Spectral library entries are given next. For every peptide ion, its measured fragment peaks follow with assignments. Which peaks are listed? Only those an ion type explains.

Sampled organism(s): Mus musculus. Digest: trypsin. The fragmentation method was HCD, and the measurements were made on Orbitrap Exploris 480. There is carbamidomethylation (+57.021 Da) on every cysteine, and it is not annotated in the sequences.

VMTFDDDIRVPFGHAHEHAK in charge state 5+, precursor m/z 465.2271
110.07 100 H immonium
120.08 99 F immonium
129.10 65 y1-H2O+
130.09 33 y1-NH3+
147.11 43 y1+
200.14 8 y2-H2O+
201.12 11 y2-NH3+
203.12 56 a2+
218.15 16 y2+
231.11 21 b2+
355.21 13 y3+
415.21 10 y7++
484.25 9 y4+
500.27 18 y13+++
565.78 8 y10++
603.31 10 y5-H2O+
615.30 30 y16+++
621.31 17 y5+
664.32 9 y17+++
692.35 20 y6+
922.45 12 y16++
1015.48 13 y9-H2O+
Conf.: 0.99

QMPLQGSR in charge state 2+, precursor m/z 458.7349
112.09 8 R-NH3 immonium
158.09 10 y1-NH3+
175.12 100 y1+
232.11 14 a2+
242.09 10 b2-H2O+
273.12 12 QGS internal
319.17 14 y3+
329.19 14 y6++
430.20 7 y4-NH3+
447.23 24 y4+
449.73 7 precursor-H2O++
560.31 21 y5+
640.34 8 y6-NH3+
657.37 98 y6+
Conf.: 0.99

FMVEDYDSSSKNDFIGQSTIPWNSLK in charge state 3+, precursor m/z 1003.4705
120.08 27 F immonium
129.10 11 y1-H2O+
136.08 8 Y immonium
147.11 5 y1+
186.09 4 GQ internal
201.12 3 SL internal
229.12 6 VE internal
251.12 48 a2+
279.12 38 b2+
284.14 5 PW internal
344.15 6 VED internal
347.23 6 y3+
378.19 7 b3+
398.18 10 PWN internal
461.27 10 y4+
485.21 7 PWNS internal
507.23 3 b4+
598.30 4 PWNSL internal
647.35 5 y5+
727.38 8 y6-NH3+
744.40 100 y6+
857.49 9 y7+
958.53 9 y8+
1045.57 15 y9+
1173.62 3 y10+
1213.62 3 y11-NH3+
1214.63 4 y11-NH3+ iso1
1230.65 20 y11+
1343.74 3 y12+
1518.60 3 b13+
Conf.: 0.99